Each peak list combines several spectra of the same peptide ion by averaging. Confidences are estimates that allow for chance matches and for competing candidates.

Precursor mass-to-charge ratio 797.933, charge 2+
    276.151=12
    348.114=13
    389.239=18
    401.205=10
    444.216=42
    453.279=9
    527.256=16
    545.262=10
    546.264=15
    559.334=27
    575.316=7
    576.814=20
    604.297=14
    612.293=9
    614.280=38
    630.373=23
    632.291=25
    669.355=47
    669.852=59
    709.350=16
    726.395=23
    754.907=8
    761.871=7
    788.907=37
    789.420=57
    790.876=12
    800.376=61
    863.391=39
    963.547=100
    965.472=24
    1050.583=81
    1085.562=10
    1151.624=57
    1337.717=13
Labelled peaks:
276.151 y(2)
389.239 y(3)
559.334 y(5)
630.373 y(6)
963.547 y(9)
1050.583 y(10)
1151.624 y(11)
1337.717 y(12)
669.355 y(12)^2+
444.216 b(4)
545.262 b(5)
632.291 b(6)
965.472 b(9)
527.256 b(5)-H2O
614.280 b(6)-H2O
604.297 a(6)
788.907 parent-H2O^2+
401.205 int. LWT
575.316 int. PHVAGL
669.852 y(12)^2+ M+1
789.420 parent-H2O^2+ M+1
Possible sequences:
* SGLWTSPHVAGLLEK	99%
Mods: none; Calculated mass: 1593.8515 Da

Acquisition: The sample material stems from Zea mays. Tandem mass spectra were obtained by CID.